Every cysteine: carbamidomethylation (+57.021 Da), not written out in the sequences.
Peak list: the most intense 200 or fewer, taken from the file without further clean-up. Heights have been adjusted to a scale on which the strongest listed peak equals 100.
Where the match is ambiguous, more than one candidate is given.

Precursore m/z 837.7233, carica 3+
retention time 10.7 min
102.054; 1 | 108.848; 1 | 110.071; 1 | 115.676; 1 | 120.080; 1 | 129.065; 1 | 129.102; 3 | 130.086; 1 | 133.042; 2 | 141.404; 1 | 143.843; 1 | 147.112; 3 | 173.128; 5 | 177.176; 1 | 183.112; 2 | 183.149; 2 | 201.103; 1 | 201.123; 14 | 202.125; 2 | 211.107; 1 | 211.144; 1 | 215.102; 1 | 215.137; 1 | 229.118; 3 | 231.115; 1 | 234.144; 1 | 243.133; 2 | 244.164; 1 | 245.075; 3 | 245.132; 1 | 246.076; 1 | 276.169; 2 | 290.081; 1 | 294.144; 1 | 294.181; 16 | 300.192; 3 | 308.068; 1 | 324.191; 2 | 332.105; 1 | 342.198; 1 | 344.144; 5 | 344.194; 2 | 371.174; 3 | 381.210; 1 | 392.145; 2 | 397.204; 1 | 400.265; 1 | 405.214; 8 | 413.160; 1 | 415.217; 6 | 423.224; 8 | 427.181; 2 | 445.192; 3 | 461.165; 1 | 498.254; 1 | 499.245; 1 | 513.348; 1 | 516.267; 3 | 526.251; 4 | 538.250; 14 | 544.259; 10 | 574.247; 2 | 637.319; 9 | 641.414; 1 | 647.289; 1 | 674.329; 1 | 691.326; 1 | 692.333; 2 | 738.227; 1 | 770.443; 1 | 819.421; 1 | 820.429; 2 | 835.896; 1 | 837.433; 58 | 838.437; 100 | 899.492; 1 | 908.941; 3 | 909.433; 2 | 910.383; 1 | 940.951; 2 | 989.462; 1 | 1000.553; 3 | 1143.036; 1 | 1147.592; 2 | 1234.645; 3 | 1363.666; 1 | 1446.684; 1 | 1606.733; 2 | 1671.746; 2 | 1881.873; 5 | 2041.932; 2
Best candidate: EVLECPICM[Oxidation]ESFTEEQLRPK (secure)
Molecular formula: C106H171N27O37S3 | Precursor error: -0.4 ppm | Explained intensity: 15% | Neutral mass: 2510.148 Da | Order not shown by the fragments: E1-V2, E4-C5, P6-I7, C8-M9
Annotated peaks:
102.054	a1
120.080	imm. F
129.102	y1-H2O
130.086	y1-NH3
133.042	imm. C(cam)
147.112	y1
201.123	a2
202.125	a2 isotope
211.107	b2-H2O
229.118	b2
244.164	y2
324.191	b3-H2O
342.198	b3
371.174	CPI internal
400.265	y3
513.348	y4
641.414	y5
770.443	y6
835.896	y13++
899.492	y7
908.941	y15-CH4SO++
940.951	y15++
1000.553	y8
1147.592	y9
1234.645	y10
1363.666	y11

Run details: Enzyme: trypsin. Recorded on Orbitrap Fusion Lumos.